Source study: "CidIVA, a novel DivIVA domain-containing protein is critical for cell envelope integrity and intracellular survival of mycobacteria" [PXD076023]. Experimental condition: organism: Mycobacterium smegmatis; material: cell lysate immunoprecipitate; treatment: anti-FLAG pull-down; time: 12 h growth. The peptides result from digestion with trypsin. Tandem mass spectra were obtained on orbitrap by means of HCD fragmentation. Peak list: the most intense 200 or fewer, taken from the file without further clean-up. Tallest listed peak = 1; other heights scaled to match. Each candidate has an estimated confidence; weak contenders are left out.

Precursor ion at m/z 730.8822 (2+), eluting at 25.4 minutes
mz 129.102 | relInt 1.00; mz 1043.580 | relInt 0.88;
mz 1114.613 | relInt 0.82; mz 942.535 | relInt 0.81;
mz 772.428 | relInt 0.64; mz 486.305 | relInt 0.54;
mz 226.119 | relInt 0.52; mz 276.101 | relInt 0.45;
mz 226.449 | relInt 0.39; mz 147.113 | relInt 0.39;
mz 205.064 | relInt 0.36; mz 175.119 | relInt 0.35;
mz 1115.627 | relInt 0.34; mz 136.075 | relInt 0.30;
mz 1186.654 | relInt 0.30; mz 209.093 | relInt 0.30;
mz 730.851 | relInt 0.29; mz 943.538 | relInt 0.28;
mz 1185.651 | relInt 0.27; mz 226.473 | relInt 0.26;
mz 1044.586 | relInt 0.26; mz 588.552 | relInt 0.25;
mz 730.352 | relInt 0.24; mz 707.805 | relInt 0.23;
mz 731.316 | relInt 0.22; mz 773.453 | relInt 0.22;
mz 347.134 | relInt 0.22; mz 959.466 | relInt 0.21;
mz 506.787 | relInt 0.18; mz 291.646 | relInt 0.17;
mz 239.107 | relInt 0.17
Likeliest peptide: GM(ox)AAATGINATPTIR
Assignment confidence: 0.99
Modified residues: oxidation on M2 | Formula: C60H105N19O21S | Theoretical neutral mass: 1459.7453 Da | Mass error: +3.1 ppm | Bond coverage: 8 of 14 | Order not shown by the fragments: G1-M2, G7-I8, N9-T11, P12-I14
Peak assignments:
175.119 y1
205.064 b2
276.101 b3
347.134 b4
486.305 y4
772.428 y7
942.535 y9
943.538 y9 isotope
1043.580 y10
1044.586 y10 isotope
1114.613 y11
1185.651 y12
1186.654 y12 isotope